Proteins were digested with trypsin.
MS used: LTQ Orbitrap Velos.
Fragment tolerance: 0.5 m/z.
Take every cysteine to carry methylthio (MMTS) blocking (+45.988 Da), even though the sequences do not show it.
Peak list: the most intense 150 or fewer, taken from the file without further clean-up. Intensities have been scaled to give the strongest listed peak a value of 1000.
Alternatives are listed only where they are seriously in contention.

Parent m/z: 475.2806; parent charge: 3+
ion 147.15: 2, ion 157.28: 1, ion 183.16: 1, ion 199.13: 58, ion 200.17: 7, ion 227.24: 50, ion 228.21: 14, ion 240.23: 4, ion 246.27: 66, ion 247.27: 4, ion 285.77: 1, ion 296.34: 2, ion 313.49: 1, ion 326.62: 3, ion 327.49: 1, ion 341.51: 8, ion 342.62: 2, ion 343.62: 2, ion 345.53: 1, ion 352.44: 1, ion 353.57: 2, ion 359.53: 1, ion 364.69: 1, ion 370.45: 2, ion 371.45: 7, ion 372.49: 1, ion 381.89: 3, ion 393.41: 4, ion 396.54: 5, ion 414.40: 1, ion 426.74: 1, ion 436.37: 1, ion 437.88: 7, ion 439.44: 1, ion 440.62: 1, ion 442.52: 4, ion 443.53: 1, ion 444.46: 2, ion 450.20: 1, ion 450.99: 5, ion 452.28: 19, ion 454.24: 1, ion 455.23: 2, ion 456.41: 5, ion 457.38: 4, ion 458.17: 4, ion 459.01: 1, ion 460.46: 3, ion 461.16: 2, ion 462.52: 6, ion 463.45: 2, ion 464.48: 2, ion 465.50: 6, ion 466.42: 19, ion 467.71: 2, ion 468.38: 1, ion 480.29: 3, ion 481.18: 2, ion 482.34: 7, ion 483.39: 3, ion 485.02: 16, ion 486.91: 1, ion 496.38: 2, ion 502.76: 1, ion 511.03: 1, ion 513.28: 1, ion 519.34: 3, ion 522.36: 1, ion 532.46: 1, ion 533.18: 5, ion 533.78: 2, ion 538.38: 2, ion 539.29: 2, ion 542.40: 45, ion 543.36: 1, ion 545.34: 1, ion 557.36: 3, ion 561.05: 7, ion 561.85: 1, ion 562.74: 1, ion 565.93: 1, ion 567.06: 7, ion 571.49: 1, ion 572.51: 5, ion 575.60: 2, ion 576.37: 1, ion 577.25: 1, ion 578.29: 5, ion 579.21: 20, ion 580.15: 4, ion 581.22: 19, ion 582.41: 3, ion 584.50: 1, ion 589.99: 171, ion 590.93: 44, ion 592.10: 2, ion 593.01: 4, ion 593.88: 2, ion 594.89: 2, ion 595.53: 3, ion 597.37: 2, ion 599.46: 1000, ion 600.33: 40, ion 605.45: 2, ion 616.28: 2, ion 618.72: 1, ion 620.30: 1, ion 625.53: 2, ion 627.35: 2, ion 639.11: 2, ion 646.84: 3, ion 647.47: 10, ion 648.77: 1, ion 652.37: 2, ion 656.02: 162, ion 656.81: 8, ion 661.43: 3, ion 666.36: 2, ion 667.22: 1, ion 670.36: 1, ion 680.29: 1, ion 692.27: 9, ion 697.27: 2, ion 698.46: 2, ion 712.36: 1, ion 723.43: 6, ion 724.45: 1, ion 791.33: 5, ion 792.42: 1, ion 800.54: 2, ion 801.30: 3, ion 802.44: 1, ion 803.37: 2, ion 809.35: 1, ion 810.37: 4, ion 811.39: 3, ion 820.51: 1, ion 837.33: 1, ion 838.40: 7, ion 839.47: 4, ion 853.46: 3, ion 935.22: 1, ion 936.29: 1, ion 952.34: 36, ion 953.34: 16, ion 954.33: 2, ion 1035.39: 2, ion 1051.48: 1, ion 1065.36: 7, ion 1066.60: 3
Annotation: y2 (246.27), y11^2+ (599.46), y12^2+ (656.02), b2 (227.24), b11^2+ (589.99), a2 (199.13)
Top hit: ILDNGAIRPLDVK
Confidence in the match: 90%
Molecular formula: C63H110N18O19; Theoretical neutral mass: 1422.8195 Da; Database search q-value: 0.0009